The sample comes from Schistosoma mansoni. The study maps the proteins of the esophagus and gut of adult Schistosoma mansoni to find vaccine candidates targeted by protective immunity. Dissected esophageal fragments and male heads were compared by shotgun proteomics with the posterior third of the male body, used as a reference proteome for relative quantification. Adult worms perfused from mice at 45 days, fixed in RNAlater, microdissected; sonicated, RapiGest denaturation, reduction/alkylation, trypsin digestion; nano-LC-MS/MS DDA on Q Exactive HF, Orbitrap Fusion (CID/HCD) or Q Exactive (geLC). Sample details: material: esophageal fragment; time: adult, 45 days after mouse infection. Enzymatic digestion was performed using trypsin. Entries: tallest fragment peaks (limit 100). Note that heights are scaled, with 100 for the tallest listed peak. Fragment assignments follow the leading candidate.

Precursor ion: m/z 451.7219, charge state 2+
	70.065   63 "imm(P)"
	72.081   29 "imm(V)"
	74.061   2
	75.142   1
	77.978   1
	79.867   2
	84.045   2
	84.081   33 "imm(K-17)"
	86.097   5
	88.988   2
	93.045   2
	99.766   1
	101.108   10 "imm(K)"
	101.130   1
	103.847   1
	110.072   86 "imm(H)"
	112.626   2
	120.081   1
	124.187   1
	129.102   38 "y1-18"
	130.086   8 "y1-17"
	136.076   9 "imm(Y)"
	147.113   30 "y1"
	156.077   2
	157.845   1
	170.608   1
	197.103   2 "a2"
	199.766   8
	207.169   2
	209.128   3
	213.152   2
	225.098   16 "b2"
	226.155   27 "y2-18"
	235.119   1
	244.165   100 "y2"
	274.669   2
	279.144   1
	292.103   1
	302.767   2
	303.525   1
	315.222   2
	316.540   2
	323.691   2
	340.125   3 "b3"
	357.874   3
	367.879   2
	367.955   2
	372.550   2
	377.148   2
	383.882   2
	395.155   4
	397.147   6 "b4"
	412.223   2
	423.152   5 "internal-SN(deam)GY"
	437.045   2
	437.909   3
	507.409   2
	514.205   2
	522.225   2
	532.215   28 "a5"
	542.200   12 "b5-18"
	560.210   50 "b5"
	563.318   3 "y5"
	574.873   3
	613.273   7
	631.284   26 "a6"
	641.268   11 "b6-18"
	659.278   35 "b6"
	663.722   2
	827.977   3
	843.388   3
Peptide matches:
- HSN(deam)GYVPK [99%]
PTMs: deamidation on N3
Chemical formula: C40H59N11O13
Calculated mass: 901.4294 Da
Precursor error: -0.1 ppm
Intensity explained: 86%
Bond coverage: 6 of 7
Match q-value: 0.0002
Protein's organism: Schistosoma mansoni